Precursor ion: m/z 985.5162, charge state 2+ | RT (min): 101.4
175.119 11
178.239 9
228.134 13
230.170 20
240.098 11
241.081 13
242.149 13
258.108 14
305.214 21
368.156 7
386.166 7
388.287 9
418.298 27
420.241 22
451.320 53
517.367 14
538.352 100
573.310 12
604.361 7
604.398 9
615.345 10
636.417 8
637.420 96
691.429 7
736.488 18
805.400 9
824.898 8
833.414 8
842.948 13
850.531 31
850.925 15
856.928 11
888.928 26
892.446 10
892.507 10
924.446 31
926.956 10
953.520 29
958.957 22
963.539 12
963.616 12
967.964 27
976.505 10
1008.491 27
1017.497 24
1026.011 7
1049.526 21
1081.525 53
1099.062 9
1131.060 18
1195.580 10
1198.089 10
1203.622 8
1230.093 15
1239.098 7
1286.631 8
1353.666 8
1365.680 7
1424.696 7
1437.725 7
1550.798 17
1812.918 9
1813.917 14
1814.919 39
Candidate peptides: {"[TMTpro]-DLAYC[Carbamidomethyl]VSQ[Deamidated]LPLTER": "65%", "something else": "35%"}
Measured neutral mass: 1969.018 Da
Fragment matches:
175.119 11 y1
178.239 9 unassigned
228.134 13 unassigned
230.170 20 unassigned
240.098 11 unassigned
241.081 13 unassigned
242.149 13 unassigned
258.108 14 unassigned
305.214 21 intact tag
368.156 7 unassigned
386.166 7 unassigned
388.287 9 unassigned
418.298 27 unassigned
420.241 22 b1
451.320 53 unassigned
517.367 14 unassigned
538.352 100 unassigned
573.310 12 unassigned
604.361 7 b3
604.398 9 unassigned
615.345 10 y5
636.417 8 unassigned
637.420 96 unassigned
691.429 7 unassigned
736.488 18 unassigned
805.400 9 unassigned
824.898 8 unassigned
833.414 8 unassigned
842.948 13 unassigned
850.531 31 unassigned
850.925 15 unassigned
856.928 11 unassigned
888.928 26 unassigned
892.446 10 unassigned
892.507 10 unassigned
924.446 31 unassigned
926.956 10 unassigned
953.520 29 unassigned
958.957 22 unassigned
963.539 12 unassigned
963.616 12 unassigned
967.964 27 unassigned
976.505 10 parent-H2O++
1008.491 27 unassigned
1017.497 24 unassigned
1026.011 7 unassigned
1049.526 21 unassigned
1081.525 53 unassigned
1099.062 9 unassigned
1131.060 18 unassigned
1195.580 10 unassigned
1198.089 10 unassigned
1203.622 8 unassigned
1230.093 15 unassigned
1239.098 7 unassigned
1286.631 8 unassigned
1353.666 8 unassigned
1365.680 7 unassigned
1424.696 7 unassigned
1437.725 7 unassigned
1550.798 17 y13
1812.918 9 unassigned
1813.917 14 unassigned
1814.919 39 unassigned

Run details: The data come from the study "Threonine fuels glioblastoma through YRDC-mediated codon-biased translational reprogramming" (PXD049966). Taxonomy: Homo sapiens. The study asks how threonine and the tRNA t6A-modifying enzyme YRDC support elevated translation in glioblastoma stem cells. Proteomes of patient-derived glioblastoma stem cells grown in control or threonine-altered medium were compared using multiplexed TMTpro labelling. Sample details: strain: GSC456; material: glioblastoma stem cells; health: glioblastoma; fraction: 04. The digesting enzyme was trypsin. Spectra were recorded on Orbitrap Fusion Lumos using HCD fragmentation.